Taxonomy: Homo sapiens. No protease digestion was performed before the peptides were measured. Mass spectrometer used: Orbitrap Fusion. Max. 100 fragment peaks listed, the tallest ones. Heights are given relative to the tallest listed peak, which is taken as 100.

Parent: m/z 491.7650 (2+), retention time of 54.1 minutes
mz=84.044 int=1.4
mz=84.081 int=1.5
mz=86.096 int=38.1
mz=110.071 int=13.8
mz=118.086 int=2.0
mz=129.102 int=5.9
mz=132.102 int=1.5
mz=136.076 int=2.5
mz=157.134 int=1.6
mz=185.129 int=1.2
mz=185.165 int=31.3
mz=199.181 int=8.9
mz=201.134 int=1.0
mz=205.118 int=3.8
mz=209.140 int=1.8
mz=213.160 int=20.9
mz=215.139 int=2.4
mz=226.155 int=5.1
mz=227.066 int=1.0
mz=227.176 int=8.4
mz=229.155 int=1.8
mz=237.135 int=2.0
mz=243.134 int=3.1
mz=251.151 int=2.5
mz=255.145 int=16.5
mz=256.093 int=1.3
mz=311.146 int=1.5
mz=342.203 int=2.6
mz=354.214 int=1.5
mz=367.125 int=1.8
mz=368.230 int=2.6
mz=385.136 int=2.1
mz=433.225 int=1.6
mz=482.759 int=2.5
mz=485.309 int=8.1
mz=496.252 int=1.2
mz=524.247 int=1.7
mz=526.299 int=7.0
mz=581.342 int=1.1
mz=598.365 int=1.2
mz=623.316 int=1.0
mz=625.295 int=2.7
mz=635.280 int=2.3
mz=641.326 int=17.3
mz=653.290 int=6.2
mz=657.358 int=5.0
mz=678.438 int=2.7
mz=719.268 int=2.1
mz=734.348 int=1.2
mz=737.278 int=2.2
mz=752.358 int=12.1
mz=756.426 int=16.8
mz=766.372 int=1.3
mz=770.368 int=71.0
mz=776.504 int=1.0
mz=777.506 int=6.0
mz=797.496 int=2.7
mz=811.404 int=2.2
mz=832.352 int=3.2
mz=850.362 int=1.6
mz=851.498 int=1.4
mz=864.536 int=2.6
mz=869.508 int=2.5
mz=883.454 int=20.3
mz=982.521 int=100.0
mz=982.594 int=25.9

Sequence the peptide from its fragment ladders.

The precursor at m/z 491.7650 with charge 2+ has a neutral mass of 981.515 Da.

The y ions, taken from the C-terminus, build up from water plus a proton (19.018):
y1 118.086: +99.068 = V
y2 255.145: +137.059 = H
y3 368.230: +113.085 = L/I
y5 526.299: +158.069 = possibly A + S, or G + T
y6 641.326: +115.027 = D
y7 770.368: +129.042 = E
y8 883.454: +113.086 = L/I
From: last y ion; to: whole peptide (MH+); difference: 99.07 = V

b ladder as read from the N-terminus, with a proton (1.007) as the base:
b2 213.160: +212.153 = possibly L/I + V
b3 342.203: +129.043 = E

These steps get as far as VLED<158.069>LHV, leaving the gaps open. Any L could be I.

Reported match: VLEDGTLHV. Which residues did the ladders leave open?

Gap 158.069 -> GT (158.069)
Calculated mass 981.513 Da; observed 981.515 Da.

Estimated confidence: 99%
Interpreted peaks:
118.086 → y(1)
255.145 → y(2)
368.230 → y(3)
526.299 → y(5)
641.326 → y(6)
770.368 → y(7)
883.454 → y(8)
213.160 → b(2)
342.203 → b(3)
433.225 → b(8)^2+
237.135 → y(2)-H2O
623.316 → y(6)-H2O
752.358 → y(7)-H2O
185.165 → a(2)
482.759 → precursor-H2O^2+
982.521 → precursor
215.139 → int(TL)
243.134 → int(LE)
251.151 → int(LH)
84.044 → imm. E-H2O
86.096 → imm. L/I
110.071 → imm. H